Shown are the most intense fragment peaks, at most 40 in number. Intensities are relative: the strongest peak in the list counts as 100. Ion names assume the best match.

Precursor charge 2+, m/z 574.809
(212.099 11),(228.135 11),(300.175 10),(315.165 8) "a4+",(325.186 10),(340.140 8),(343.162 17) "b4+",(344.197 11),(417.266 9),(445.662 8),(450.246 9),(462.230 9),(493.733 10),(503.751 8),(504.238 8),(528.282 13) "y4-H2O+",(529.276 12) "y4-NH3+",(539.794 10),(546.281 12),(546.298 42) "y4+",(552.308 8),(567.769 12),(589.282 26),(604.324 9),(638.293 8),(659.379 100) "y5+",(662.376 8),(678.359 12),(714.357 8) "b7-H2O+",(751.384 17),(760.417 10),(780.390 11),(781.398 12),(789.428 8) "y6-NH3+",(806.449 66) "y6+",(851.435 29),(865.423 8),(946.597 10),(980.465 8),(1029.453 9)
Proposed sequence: AGDVFLENRK (confidence 0.90)
Modifications: none
Calculated monoisotopic mass: 1147.5986 Da
Backbone bonds with an ion: 3 of 9
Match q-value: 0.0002
Neutral mass: 1147.603 Da

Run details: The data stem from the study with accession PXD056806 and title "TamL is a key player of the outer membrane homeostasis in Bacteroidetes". organism=Flavobacterium johnsoniae. The peptides result from digestion with trypsin. Instrument used: timsTOF Pro.